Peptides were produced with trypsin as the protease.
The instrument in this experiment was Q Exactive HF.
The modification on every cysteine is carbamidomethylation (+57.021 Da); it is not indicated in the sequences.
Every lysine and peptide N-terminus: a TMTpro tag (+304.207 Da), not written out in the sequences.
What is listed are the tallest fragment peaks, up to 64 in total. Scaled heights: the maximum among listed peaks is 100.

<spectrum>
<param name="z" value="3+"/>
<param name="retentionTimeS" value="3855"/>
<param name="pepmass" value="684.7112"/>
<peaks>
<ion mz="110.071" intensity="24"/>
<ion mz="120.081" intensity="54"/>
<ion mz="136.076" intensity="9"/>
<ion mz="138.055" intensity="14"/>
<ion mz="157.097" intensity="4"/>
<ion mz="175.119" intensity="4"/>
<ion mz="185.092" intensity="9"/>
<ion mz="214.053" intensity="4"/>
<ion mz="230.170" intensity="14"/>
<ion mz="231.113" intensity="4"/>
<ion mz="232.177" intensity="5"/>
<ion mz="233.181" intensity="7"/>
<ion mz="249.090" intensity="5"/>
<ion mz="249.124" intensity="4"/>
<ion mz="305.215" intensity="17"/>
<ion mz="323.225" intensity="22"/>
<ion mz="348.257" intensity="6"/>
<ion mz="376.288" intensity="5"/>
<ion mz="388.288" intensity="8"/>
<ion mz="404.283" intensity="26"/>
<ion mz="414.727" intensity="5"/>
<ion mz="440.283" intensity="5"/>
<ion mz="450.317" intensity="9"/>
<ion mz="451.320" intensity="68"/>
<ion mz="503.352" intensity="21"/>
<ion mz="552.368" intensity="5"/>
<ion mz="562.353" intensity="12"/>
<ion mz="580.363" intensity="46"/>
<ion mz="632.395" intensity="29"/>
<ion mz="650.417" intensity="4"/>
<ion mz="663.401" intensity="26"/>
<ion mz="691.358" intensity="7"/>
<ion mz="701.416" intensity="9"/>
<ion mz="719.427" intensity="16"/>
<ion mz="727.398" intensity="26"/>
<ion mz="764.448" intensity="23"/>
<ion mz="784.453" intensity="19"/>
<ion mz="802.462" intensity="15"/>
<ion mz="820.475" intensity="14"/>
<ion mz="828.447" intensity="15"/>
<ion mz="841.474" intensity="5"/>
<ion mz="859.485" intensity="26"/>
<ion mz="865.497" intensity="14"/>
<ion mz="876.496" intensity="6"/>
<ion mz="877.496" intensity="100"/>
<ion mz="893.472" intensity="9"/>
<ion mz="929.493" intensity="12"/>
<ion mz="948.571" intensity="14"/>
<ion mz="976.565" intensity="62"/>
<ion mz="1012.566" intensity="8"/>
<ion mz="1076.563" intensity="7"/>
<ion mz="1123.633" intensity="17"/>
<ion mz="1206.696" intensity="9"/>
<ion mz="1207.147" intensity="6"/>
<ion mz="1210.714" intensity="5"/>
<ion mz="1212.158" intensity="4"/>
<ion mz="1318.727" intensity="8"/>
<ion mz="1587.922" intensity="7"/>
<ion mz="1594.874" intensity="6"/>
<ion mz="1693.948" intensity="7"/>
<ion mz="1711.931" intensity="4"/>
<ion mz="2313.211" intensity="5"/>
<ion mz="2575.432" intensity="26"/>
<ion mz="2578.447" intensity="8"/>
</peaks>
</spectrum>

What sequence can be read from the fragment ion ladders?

Since the precursor at m/z 684.7112 has charge 3+, its neutral mass is 2051.112 Da.

y ladder as read from the C-terminus, with water plus a proton (19.018) as the base:
y1 451.320: +432.302 = K(+304.21)
y2 580.363: +129.043 = E
y3 727.398: +147.035 = M(+15.99)
y4 828.447: +101.049 = T
y5 929.493: +101.046 = T
y6 1076.563: +147.070 = F
Subtracting the last y ion from MH+: 975.56 = a gap, not read here

Stepping through the b ions from the N-terminus, beginning from a proton (1.007):
b1 404.283: +403.276 = V with the terminal +304.21
b2 503.352: +99.069 = V
b3 632.395: +129.043 = E
b4 719.427: +87.032 = S
b5 820.475: +101.048 = T
b6 877.496: +57.021 = G
b7 976.565: +99.069 = V
b8 1123.633: +147.068 = F

The spectrum matches VVESTGVFTTM[Oxidation]EK, whose calculated mass is 2051.111 Da.

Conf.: very strong
Peak labels: 451.320: y1, 580.363: y2, 727.398: y3, 828.447: y4, 414.727: y4++, 929.493: y5, 1076.563: y6, 404.283: b1, 503.352: b2, 632.395: b3, 719.427: b4, 820.475: b5, 877.496: b6, 976.565: b7, 1123.633: b8, 562.353: y2-H2O, 663.401: y3-CH4SO, 764.448: y4-CH4SO, 865.497: y5-CH4SO, 1012.566: y6-CH4SO, 701.416: b4-H2O, 802.462: b5-H2O, 859.485: b6-H2O, 376.288: a1, 948.571: a7, 157.097: internal-GV, 231.113: internal-FT-H2O, 249.090: internal-TM[Oxidation], 249.124: internal-FT, 120.081: F immonium, 305.215: whole tag